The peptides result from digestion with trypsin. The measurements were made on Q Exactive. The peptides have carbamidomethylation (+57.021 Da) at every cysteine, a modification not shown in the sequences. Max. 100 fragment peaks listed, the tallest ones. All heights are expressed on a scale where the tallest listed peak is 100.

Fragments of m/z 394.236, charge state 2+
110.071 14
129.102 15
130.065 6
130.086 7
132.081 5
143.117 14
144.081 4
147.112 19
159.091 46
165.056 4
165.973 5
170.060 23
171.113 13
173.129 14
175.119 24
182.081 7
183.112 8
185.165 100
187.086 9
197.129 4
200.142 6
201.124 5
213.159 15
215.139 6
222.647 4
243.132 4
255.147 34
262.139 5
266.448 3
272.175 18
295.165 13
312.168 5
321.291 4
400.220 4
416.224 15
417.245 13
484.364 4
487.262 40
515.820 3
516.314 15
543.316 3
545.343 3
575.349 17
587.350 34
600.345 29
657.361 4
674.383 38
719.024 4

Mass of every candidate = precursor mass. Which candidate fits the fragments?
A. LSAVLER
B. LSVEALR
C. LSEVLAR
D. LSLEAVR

It's A: LSAVLER.

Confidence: 0.99
Peak annotations: a2+ 173.129, y1+ 175.119, b2-H2O+ 183.112, b2+ 201.124, y3-NH3+ 400.220, y3+ 417.245, y4+ 516.314, y5+ 587.350, y6-NH3+ 657.361, y6+ 674.383